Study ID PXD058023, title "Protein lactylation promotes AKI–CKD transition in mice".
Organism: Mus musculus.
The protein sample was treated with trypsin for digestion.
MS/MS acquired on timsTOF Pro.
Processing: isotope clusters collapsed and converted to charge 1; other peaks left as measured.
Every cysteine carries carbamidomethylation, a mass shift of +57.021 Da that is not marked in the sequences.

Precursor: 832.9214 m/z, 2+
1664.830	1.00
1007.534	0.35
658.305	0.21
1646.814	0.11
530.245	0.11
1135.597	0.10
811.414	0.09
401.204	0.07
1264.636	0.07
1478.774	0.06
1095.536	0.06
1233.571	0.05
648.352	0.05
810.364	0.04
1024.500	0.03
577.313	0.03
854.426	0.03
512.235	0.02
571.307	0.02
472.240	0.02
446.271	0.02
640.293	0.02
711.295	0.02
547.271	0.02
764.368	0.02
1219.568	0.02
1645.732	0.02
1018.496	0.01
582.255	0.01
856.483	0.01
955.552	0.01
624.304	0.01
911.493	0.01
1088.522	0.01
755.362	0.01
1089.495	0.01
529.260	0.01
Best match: GEK[hydroxyisobutyryl]EQPVYAMTGLR (prob. 90%)
PTMs: hydroxyisobutyrylation on K3
Elemental formula: C72H117N19O24S
Precursor error: +2.6 ppm
Share of listed intensity explained: 83%
Backbone bonds with an ion: 9 of 13
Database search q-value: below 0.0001
Protein: Acylglycerol kinase, mitochondrial (Agk, Q9ESW4)
Residues: 197-210
Observed mass: 1663.828 Da
Ions assigned: {"401.20": "b3", "446.27": "y4", "472.24": "internal K[hydroxyisobutyryl]EQ", "512.24": "b4-H2O", "530.25": "b4", "577.31": "y5", "624.30": "y11-NH3^2", "640.29": "b5-H2O", "648.35": "y6", "658.31": "b5", "755.36": "b6", "811.41": "y7", "854.43": "b7", "1007.53": "y9", "1088.52": "b9", "1135.60": "y10", "1219.57": "b10", "1264.64": "y11", "1478.77": "y12", "1664.83": "precursor"}